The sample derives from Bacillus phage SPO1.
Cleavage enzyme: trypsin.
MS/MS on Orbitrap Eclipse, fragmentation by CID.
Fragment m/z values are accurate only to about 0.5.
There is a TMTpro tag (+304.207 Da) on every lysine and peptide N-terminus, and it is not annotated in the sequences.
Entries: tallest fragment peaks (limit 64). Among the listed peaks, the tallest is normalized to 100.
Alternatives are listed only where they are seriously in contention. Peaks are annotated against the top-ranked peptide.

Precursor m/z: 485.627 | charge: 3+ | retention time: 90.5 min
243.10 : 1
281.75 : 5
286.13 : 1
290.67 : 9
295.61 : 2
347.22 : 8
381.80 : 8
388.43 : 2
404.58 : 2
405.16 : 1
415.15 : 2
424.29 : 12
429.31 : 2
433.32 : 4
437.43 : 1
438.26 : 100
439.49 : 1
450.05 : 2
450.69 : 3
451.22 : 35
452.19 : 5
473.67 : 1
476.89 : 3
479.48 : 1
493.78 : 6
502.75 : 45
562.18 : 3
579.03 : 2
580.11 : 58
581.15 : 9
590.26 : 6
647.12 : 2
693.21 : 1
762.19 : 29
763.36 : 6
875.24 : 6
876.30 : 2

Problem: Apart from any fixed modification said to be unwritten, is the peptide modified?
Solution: No modifications to list.

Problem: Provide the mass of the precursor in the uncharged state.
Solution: Neutral mass = 3 × (m/z − 1.00728) = 1453.859 Da.

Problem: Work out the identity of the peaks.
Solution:
438.26 b6 2+
580.11 y2
502.75 b7 2+
451.22 y1
762.19 b5
424.29 y5-H2O 2+
290.67 y2 2+
581.15 y2 13C
347.22 y3 2+
381.80 b5 2+
763.36 b5 13C
493.78 b7-H2O 2+
875.24 b6
590.26 b3
452.19 y1 13C
433.32 y5 2+
476.89 b2
647.12 b4
876.30 b6 13C

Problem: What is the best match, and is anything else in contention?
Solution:
#1 TAIGDIEK, 99%

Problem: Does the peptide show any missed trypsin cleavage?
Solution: No.

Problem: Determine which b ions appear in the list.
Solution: b2, b3, b4, b5, b6 and b7.

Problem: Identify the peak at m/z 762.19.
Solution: mz=762.19; ion=b5; description=the first 5 residues (TAIGD), charge 1+

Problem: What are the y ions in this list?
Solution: y1, y2, y3 and y5.